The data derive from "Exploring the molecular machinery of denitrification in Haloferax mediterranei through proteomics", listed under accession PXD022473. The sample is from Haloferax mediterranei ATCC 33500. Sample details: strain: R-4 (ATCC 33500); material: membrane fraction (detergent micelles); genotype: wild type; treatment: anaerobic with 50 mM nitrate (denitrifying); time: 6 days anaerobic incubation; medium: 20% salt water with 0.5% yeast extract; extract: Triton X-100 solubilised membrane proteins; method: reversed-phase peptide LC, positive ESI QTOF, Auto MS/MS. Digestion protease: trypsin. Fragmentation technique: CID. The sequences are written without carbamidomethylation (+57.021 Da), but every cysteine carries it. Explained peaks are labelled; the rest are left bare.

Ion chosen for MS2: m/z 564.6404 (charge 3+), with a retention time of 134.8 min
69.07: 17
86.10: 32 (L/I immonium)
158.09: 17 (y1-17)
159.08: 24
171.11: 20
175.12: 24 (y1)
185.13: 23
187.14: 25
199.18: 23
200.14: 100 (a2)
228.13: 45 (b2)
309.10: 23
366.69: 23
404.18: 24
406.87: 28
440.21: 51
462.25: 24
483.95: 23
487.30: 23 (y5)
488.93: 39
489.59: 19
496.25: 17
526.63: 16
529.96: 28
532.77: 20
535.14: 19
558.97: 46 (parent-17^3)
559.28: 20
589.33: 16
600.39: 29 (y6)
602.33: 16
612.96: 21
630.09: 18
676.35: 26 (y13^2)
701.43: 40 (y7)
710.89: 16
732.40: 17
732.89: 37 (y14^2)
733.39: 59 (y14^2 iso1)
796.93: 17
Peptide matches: {"NILDIAEAITLGALAR plus a calcium ion in place of two protons (+37.947 Da), site not determined": "weak"}